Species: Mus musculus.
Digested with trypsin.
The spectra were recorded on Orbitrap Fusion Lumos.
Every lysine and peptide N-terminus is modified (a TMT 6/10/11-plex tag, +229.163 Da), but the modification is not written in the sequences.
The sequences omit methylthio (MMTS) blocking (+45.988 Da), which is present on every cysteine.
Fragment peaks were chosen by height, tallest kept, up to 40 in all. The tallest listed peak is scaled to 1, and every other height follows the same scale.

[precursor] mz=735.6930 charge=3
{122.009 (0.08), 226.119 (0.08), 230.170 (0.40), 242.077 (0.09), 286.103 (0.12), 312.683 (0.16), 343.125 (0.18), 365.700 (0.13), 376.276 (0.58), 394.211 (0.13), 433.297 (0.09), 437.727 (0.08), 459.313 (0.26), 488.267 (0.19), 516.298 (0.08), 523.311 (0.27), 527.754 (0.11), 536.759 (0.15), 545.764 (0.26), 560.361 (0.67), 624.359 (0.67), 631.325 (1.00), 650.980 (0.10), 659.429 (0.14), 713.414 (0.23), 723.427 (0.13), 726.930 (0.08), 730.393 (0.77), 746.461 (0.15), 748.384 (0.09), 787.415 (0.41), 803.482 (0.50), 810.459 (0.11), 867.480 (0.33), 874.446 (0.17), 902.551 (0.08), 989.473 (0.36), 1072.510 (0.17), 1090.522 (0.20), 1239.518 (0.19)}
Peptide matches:
  ATNDVGSDTCVGSVTM(ox)K (almost certain, 99%)
Modifications: oxidation on M16
Formula: C83[13C]8H155N21[15N]2O33S3
Calculated monoisotopic mass: 2204.0529 Da
Explained intensity: 78%
Backbone bonds with an ion: 14 of 16
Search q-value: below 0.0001
Protein match: Titin (Ttn, A2ASS6)
Order not fixed by the main ion series: A1-N3
Annotated peaks:
| m/z | ion |
|---|---|
| 230.170 | whole tag |
| 312.683 | y3(2+) |
| 376.276 | y1 |
| 459.313 | y2-64 |
| 516.298 | b3 |
| 523.311 | y2 |
| 560.361 | y3-64 |
| 624.359 | y3 |
| 631.325 | b4 |
| 659.429 | y4-64 |
| 723.427 | y4 |
| 730.393 | b5 |
| 746.461 | y5-64 |
| 787.415 | b6 |
| 803.482 | y6-64 |
| 810.459 | y5 |
| 867.480 | y6 |
| 874.446 | b7 |
| 902.551 | y7-64 |
| 989.473 | b8 |
| 1072.510 | b9-18 |
| 1090.522 | b9 |
| 1239.518 | b10 |